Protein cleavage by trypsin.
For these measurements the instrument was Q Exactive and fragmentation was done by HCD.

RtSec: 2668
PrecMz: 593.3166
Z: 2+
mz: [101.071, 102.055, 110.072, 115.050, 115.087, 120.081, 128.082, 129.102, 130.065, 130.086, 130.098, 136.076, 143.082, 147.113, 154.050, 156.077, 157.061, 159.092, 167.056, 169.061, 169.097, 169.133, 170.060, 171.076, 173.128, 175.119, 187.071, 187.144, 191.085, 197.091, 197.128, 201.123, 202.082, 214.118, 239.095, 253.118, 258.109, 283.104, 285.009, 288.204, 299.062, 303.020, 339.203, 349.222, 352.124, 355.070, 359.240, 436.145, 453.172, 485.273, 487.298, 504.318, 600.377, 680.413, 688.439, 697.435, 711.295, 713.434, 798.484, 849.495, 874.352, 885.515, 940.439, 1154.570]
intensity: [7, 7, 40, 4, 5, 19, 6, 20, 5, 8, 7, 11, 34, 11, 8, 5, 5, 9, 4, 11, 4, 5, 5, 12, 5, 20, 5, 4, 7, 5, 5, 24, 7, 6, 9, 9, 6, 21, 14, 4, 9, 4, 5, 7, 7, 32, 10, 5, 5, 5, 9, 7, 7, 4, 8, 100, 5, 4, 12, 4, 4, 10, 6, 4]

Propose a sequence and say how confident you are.
EGNSTPLQALR, probability 99%

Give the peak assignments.
175.119 = y1, 288.204 = y2, 359.240 = y3, 487.298 = y4, 697.435 = y6, 349.222 = y6²⁺, 798.484 = y7, 885.515 = y8, 187.071 = b2, 680.413 = y6-NH3, 169.061 = b2-H2O, 283.104 = b3-H2O, 102.055 = a1, 339.203 = internal PLQ, 101.071 = imm. Q